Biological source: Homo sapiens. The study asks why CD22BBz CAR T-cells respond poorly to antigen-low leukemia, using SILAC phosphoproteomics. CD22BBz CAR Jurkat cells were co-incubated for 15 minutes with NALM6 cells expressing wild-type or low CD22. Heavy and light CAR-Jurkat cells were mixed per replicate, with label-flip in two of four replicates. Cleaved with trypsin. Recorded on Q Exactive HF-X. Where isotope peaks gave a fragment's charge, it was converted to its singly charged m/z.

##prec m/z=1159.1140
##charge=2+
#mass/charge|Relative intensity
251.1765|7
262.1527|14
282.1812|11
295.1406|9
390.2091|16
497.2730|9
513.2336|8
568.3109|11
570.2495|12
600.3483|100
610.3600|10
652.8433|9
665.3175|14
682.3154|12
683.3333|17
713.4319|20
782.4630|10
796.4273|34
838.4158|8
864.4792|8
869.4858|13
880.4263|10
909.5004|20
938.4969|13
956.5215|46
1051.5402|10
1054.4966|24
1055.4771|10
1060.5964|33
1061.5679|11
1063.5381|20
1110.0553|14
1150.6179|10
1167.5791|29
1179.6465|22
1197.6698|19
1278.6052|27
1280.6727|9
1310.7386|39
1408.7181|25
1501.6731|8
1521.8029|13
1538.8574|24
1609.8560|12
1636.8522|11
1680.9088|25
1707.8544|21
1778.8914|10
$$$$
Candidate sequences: {"LLGPSAAADILQLSSS[Phospho]LPLQSR": "98%"}
Calculated mass: 2316.2090 Da
Share of listed intensity explained: 67%
Bond coverage: 12 of 21
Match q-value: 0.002
Protein match: E3 ubiquitin-protein ligase HUWE1 (HUWE1, Q7Z6Z7)
Protein positions: 2580-2601
Organism: Homo sapiens
Order not fixed by the main ion series: L1-A6, L11-Q12, P18-L19, S21-R22
Peak labels: 262.15 (y2); 390.21 (y3); 513.23 (int PSAAAD); 600.35 (y5); 610.36 (b7); 713.43 (y6); 782.46 (y7-H3PO4); 796.43 (b9); 869.49 (y8-H3PO4); 880.43 (y7); 909.50 (b10); 956.52 (y9-H3PO4); 1054.50 (y9); 1150.62 (prec-NH3++); 1167.58 (y10); 1197.67 (y11-H3PO4); 1278.61 (y11-NH3); 1310.74 (y12-H3PO4); 1408.72 (y12); 1521.80 (y13); 1538.86 (y14-H3PO4); 1636.85 (y14); 1680.91 (y16-H3PO4); 1707.85 (y15); 1778.89 (y16)